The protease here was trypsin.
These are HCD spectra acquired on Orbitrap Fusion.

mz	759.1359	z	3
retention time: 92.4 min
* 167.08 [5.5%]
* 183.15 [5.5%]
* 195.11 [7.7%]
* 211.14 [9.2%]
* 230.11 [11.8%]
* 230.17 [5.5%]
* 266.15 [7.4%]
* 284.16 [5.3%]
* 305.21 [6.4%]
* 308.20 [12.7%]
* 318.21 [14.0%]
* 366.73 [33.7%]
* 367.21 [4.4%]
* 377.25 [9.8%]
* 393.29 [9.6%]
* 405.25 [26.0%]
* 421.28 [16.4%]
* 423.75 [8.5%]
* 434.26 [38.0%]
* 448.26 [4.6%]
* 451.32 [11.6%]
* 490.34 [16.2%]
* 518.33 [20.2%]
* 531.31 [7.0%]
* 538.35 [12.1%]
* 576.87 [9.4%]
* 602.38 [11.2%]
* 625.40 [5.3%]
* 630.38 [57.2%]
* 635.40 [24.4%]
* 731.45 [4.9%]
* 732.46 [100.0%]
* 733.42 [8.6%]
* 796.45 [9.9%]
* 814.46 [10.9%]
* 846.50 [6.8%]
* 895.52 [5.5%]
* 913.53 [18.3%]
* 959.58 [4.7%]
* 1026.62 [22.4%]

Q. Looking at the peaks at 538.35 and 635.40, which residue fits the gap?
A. Between the peaks lies a gap of 97.05, matching proline (P), for which the residue mass is 97.05.

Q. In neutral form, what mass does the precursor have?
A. (m/z − 1.00728) × 3 = 2274.386 Da.

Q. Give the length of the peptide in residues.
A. Residues: 16.

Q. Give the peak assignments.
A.
m/z 183.15: LP-CO internal
m/z 195.11: PP internal
m/z 211.14: LP internal
m/z 266.15: VPS-H2O internal
m/z 284.16: VPS internal
m/z 305.21: tag ion
m/z 308.20: LPP internal
m/z 318.21: y3++
m/z 366.73: y4++
m/z 405.25: LPPP internal
m/z 421.28: PPLI internal
m/z 434.26: b1
m/z 451.32: y1
m/z 518.33: PPPLI internal
m/z 531.31: b2
m/z 538.35: y2
m/z 576.87: y8++
m/z 602.38: a3
m/z 625.40: y9++
m/z 630.38: b3
m/z 635.40: y3
m/z 732.46: y4
m/z 796.45: b5-H2O
m/z 814.46: b5
m/z 895.52: b6-H2O
m/z 913.53: b6
m/z 1026.62: b7

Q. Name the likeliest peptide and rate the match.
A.
  (+304.21)-EPVPSVLPPPLIPPSK(+304.21) 99%

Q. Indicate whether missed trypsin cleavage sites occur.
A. None.

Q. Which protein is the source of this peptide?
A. Epidermal growth factor receptor substrate 15-like 1 (Eps15l1, A0A8I6A726), residues 198 to 213.

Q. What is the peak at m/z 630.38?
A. Ion b3 is the peak at m/z 630.38: the first 3 residues (EPV), charge 1+.